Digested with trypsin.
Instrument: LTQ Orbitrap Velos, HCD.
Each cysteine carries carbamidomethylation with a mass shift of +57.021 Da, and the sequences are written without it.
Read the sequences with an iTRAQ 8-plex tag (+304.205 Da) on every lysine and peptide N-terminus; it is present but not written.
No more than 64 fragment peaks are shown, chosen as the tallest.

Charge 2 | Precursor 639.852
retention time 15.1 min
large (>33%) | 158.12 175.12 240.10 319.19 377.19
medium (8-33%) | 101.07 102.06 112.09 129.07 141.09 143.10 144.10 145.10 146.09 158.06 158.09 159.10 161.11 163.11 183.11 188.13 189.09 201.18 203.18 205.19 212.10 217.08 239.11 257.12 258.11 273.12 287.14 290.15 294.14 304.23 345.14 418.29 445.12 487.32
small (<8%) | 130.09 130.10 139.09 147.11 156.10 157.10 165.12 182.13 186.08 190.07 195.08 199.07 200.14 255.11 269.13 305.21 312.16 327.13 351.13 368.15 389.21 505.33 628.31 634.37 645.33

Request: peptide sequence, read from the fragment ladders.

Given a precursor m/z of 639.852 and a charge of 2+, the neutral mass equals 1277.689 Da.

y ions in order from the C-terminus, measured from water plus a proton (19.018):
y1 175.12: +156.10 = R
y2 290.15: +115.03 = D
y3 389.21: +99.06 = V
y5 645.33: +256.12 = maybe Q + Q
What remains between the final y ion and the whole peptide (MH+)? 633.37 = residues not identified by this step

b series, reading in from the N-terminus, initial value a proton (1.007):
b1 418.29: +417.28 = L/I with the terminal +304.21
b2 505.33: +87.04 = S
b3 634.37: +129.04 = E

Sequence with mass gaps: LSE[gap 256.12]VDR. L stands for leucine or isoleucine, which have the same mass.

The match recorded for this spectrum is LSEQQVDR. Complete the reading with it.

256.12 Da is QQ, whose residues add up to 256.117.
The peptide's calculated mass is 1277.688 Da.

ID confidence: 99%
Fragment annotation:
175.12,y1+
101.07,immonium Q
158.09,y1-NH3+
418.29,b1+
273.12,y2-NH3+
102.06,immonium E
345.14,int SEQ
112.09,immonium R-NH3
290.15,y2+
487.32,b2-H2O+
327.13,int SEQ-H2O
505.33,b2+
645.33,y5+
389.21,y3+
305.21,intact tag
634.37,b3+
628.31,y5-NH3+